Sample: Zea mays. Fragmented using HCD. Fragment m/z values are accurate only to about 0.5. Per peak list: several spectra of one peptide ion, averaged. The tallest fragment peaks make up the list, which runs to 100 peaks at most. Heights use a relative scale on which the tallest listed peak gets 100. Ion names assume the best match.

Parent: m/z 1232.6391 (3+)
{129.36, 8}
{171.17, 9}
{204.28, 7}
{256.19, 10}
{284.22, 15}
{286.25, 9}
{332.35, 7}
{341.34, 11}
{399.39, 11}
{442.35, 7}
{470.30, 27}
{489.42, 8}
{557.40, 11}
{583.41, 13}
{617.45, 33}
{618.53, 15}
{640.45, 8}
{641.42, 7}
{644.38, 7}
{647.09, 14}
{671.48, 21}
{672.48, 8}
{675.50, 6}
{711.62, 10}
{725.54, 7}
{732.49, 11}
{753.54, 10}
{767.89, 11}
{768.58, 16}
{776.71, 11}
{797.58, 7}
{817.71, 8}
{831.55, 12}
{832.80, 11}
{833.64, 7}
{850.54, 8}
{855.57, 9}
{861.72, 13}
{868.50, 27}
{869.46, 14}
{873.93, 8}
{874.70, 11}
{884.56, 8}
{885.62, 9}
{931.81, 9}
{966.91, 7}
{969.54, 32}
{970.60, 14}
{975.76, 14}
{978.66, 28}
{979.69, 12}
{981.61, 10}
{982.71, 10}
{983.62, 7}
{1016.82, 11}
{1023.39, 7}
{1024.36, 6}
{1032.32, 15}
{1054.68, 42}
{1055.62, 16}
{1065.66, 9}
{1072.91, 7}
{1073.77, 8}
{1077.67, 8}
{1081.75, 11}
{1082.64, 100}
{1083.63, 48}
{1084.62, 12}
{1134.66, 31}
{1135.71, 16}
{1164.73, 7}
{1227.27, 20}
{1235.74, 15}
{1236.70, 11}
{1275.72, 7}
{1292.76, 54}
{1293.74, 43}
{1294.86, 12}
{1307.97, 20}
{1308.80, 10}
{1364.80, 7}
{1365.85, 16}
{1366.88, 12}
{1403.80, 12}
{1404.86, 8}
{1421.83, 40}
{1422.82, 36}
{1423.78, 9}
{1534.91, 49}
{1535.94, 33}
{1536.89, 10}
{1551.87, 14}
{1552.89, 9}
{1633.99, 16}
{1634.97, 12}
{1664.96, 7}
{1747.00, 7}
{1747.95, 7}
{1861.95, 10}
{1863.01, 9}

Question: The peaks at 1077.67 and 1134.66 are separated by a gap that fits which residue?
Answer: Between the peaks lies a gap of 56.99, matching glycine (G), for which the residue mass is 57.02.

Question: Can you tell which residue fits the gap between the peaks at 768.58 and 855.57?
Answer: They sit 86.99 apart, and that matches serine (S) (residue mass 87.03).

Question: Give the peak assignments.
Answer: a2 171.17; y2 204.28; b3 286.25; y4 332.35; b5 557.40; y17+++ 583.41; y6 617.45; y6 iso1 618.53; y13++ 647.09; b6 671.48; b6 iso1 672.48; y14++ 711.62; y7 732.49; b7 768.58; b14++ 776.71; y16++ 817.71; y8 831.55; b8 855.57; b16++ 861.72; y18++ 931.81; b9 969.54; b9 iso1 970.60; b18++ 975.76; y9 978.66; y9 iso1 979.69; y20++ 1016.82; b19-H2O++ 1023.39; b19++ 1032.32; a10 1054.68; b10-NH3 1065.66; y10 1077.67; b20++ 1081.75; b10 1082.64; b10 iso1 1083.63; y11 1134.66; y11 iso1 1135.71; y12 1235.74; y12 iso1 1236.70; y13-NH3 1275.72; y13 1292.76; y13 iso1 1293.74; y25++ 1307.97; b12 1365.85; b12 iso1 1366.88; y14-H2O 1403.80; y14 1421.83; y15 1534.91; y15 iso1 1535.94; b14 1551.87; b14 iso1 1552.89; y16 1633.99; y16 iso1 1634.97; b15 1664.96; y18 1861.95; y18 iso1 1863.01

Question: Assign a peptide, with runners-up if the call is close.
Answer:
* VVSDRNPSNLPWGELGIDLVIEGTGVFVDREGAGK (almost certain)

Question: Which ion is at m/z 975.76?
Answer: m/z 975.76 represents b18++, namely the first 18 residues (VVSDRNPSNLPWGELGID), charge 2+.

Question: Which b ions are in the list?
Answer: b3, b5, b6, b7, b8, b9, b10, b12, b14, b15, b16, b18, b19 and b20.

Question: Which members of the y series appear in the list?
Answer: y2, y4, y6, y7, y8, y9, y10, y11, y12, y13, y14, y15, y16, y17, y18, y20 and y25.

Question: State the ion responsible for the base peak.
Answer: m/z 1082.64, ion b10, the first 10 residues (VVSDRNPSNL), charge 1+.